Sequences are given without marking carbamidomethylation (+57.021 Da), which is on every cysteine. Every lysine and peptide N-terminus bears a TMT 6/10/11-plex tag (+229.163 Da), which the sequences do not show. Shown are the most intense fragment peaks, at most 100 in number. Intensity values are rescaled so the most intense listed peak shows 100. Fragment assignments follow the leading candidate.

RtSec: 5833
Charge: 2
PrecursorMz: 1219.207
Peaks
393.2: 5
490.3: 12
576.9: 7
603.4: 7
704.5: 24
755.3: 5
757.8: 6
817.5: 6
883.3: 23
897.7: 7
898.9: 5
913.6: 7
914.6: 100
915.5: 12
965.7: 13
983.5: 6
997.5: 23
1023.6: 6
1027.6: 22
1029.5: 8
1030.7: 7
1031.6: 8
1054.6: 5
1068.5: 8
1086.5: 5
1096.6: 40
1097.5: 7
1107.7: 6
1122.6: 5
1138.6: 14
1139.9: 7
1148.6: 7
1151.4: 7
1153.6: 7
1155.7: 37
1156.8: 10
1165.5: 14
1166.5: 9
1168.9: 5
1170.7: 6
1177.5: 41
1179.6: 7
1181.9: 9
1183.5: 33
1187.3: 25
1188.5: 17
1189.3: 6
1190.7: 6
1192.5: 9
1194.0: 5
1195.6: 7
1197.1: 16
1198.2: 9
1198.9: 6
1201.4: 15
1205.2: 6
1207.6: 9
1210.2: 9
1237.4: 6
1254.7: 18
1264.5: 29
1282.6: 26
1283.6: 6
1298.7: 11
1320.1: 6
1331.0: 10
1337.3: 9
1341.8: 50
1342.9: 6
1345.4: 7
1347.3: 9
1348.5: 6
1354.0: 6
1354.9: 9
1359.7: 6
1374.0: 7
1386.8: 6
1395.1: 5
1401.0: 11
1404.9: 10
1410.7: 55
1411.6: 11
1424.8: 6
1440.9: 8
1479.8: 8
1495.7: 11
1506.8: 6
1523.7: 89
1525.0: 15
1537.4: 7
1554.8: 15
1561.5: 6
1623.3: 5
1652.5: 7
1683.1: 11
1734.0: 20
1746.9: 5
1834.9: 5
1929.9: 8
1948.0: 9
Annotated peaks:
393.2: b1
490.3: y2
603.4: y3
704.5: y4
755.3: b5
817.5: y5
883.3: b6
914.6: y6
915.5: y6 iso1
997.5: b7
1027.6: y7
1068.5: a8
1096.6: b8
1097.5: b8 iso1
1138.6: y8-NH3
1155.7: y8
1156.8: y8 iso1
1165.5: b9-H2O
1166.5: b9-H2O iso1
1183.5: b9
1210.2: prec-H2O^2
1254.7: y9
1264.5: b10-H2O
1282.6: b10
1283.6: b10 iso1
1341.8: y10
1342.9: y10 iso1
1410.7: b11
1411.6: b11 iso1
1440.9: y11
1506.8: b12-NH3
1523.7: b12
1554.8: y12
1683.1: y13
1734.0: b14
1834.9: b15
1929.9: b16-H2O
1948.0: b16
Assignment: YGGTFQNVSVQLPITLNK
Est. probability: 0.99
Elemental formula: C106[13C]8H183N25[15N]2O31 | Calculated mass: 2436.3782 Da | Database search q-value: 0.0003 | Source protein: AP-2 complex subunit alpha-2 (AP2A2, O94973) | Position in protein: 808-825 | Species: Homo sapiens | Measured neutral mass: 2436.399 Da

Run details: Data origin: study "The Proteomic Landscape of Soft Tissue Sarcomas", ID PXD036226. The sample under study is from Homo sapiens. The sample: material: formalin-fixed paraffin-embedded tumour tissue; clinical group: soft tissue sarcoma; mixed: 10 sarcoma patient samples plus pooled reference; fraction: high-pH fraction 04. The proteins had been digested by trypsin. Fragmentation by CID; spectra measured on Orbitrap Fusion Lumos. Fragment tolerance: 0.5 m/z.